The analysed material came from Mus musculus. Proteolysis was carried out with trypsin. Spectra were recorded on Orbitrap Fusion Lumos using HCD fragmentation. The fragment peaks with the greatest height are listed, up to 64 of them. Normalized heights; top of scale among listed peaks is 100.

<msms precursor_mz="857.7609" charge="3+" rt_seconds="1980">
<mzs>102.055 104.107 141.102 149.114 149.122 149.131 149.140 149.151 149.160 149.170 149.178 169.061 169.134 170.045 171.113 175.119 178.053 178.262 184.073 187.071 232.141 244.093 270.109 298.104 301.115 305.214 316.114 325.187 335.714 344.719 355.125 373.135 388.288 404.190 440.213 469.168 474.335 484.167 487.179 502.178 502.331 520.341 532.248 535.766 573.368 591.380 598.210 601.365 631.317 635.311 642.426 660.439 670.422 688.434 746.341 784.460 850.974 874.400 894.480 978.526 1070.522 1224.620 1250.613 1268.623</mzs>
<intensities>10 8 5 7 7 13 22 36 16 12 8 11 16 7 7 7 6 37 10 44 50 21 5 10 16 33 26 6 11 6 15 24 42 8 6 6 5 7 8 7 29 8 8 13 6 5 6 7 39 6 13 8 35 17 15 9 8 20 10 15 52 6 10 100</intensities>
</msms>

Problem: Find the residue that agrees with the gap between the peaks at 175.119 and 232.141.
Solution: With a residue mass of 57.021, glycine (G) matches the gap of 57.022.

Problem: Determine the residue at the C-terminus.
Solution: Arginine, written R.

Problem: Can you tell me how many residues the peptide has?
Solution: Number of residues: 22.

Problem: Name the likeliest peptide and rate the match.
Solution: [Acetyl]-SGEGENPASK[TMTpro]PTPVQDVQGDGR
How sure: high

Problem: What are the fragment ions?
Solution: y1 at 175.119; y2 at 232.141; y4 at 404.190; y5 at 532.248; y6 at 631.317; y7 at 746.341; y8 at 874.400; y10 at 1070.522; y10++ at 535.766; y12 at 1268.623; y13++ at 850.974; y14++ at 894.480; y16++ at 978.526; b2 at 187.071; b3 at 316.114; b4 at 373.135; b5 at 502.178; y12-H2O at 1250.613; b2-H2O at 169.061; b3-H2O at 298.104; b4-H2O at 355.125; b5-H2O at 484.167; b6-H2O at 598.210; a1 at 102.055; internal-EN at 244.093; internal-GEN at 301.115; internal-PVQ at 325.187; internal-PVQD at 440.213; internal-SK[TMTpro]-H2O at 502.331; internal-SK[TMTpro] at 520.341; internal-ASK[TMTpro]-H2O at 573.368; internal-ASK[TMTpro] at 591.380; internal-PASK[TMTpro] at 688.434; tag ion at 305.214

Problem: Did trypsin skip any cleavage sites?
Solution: No missed sites.

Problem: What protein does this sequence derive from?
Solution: Platelet-activating factor acetylhydrolase IB subunit alpha1 (Pafah1b3, Q61205), residues 2 to 23.